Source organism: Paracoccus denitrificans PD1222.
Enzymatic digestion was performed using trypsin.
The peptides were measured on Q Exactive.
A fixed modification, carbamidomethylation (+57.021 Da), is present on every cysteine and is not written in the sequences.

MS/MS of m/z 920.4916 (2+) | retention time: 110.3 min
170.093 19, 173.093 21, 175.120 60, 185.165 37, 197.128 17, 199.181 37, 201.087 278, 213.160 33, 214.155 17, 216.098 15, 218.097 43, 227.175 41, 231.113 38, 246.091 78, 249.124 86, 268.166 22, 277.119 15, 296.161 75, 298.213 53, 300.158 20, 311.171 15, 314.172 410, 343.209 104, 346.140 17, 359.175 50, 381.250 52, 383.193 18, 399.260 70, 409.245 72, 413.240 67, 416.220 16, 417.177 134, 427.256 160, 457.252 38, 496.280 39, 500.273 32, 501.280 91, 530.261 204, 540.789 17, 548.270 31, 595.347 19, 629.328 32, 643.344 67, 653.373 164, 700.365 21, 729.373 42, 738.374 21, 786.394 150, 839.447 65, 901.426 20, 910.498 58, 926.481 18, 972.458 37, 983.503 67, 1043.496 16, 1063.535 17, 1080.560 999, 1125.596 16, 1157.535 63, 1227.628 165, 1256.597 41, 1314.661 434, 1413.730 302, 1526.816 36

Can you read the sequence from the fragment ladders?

The neutral mass of the precursor (m/z 920.4916, 2+) is 1838.969 Da.

The y ions, taken from the C-terminus, build up from water plus a proton (19.018):
y1 175.120: +156.102 = R
y3 343.209: +168.089 = possibly A + P
y4 457.252: +114.043 = N
y6 653.373: +196.121 = possibly P + V
y7 839.447: +186.074 = W
y8 926.481: +87.034 = S
y9 983.503: +57.022 = G
y10 1080.560: +97.057 = P
y11 1227.628: +147.068 = F
y12 1314.661: +87.033 = S
y13 1413.730: +99.069 = V
y14 1526.816: +113.086 = L/I
Interval from the last y ion to the full peptide (MH+): 313.16 = a gap of unknown composition

b series from the N-terminal end, starting value H+ (1.007):
b2 201.087: +200.080 = possibly A + E
b3 314.172: +113.085 = L/I
b4 427.256: +113.084 = L/I

Reading, N- to C-terminus: (200.080 Da)LLVSFPGSW(196.121 Da)N(168.089 Da)R (unresolved stretches are given as masses). Mass does not tell L from I, so L stands for either.

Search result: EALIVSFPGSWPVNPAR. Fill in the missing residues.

- EA: calculated 200.080, observed 200.080
- PV: calculated 196.121, observed 196.121
- PA: calculated 168.090, observed 168.089
The peptide's calculated mass is 1838.968 Da.

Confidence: near certain
Identified fragments: 175.120 is y1, 343.209 is y3, 457.252 is y4, 653.373 is y6, 839.447 is y7, 926.481 is y8, 983.503 is y9, 1080.560 is y10, 540.789 is y10^2, 1227.628 is y11, 1314.661 is y12, 1413.730 is y13, 1526.816 is y14, 201.087 is b2, 314.172 is b3, 427.256 is b4, 1063.535 is y10-17, 296.161 is b3-18, 409.245 is b4-18, 595.347 is b6-18, 173.093 is a2, 399.260 is a4, 185.165 is IV-28 internal, 197.128 is PV internal, 199.181 is LI-28 internal, 213.160 is IV internal, 227.175 is LI internal, 298.213 is ALI internal, 311.171 is PVN internal